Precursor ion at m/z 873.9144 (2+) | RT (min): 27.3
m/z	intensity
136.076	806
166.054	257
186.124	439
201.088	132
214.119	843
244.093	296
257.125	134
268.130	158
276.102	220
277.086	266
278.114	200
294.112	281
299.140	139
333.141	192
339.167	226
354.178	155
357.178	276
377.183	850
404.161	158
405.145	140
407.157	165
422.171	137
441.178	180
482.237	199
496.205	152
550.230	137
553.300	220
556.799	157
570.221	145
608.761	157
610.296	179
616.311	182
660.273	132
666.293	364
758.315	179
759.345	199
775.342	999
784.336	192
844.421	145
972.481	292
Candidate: PTSAPVYQQPQQQQM(+15.99)
Posterior probability: 0.99
Formula: C74H115N21O26S; Monoisotopic mass: 1745.8043 Da; Error: +5.7 ppm; Matched intensity: 54%; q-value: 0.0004; Protein's organism: Mus musculus; Measured neutral mass: 1745.814 Da
Marked peaks:
136.076	806	imm Y
166.054	257	y1
186.124	439	?
201.088	132	?
214.119	843	?
244.093	296	?
257.125	134	internal-QQ
268.130	158	b3-H2O
276.102	220	y2-H2O
277.086	266	y2-NH3
278.114	200	?
294.112	281	y2
299.140	139	?
333.141	192	?
339.167	226	b4-H2O
354.178	155	internal-QQP
357.178	276	b4
377.183	850	?
404.161	158	y3-H2O
405.145	140	y3-NH3
407.157	165	?
422.171	137	y3
441.178	180	?
482.237	199	internal-QQPQ
496.205	152	?
550.230	137	y4
553.300	220	b6
556.799	157	?
570.221	145	?
608.761	157	?
610.296	179	internal-PQQQQ
616.311	182	internal-PVYQQ
660.273	132	?
666.293	364	?
758.315	179	y6-NH3
759.345	199	?
775.342	999	y6
784.336	192	?
844.421	145	b8
972.481	292	b9

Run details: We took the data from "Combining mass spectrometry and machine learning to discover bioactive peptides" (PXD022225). Species of origin: Mus musculus. The sample: material: brain; strain: C57BL/KS; genotype: Lepr db/+; health: lean control; time: age 15 weeks. The peptides were measured without protease digestion. Fragmentation by HCD.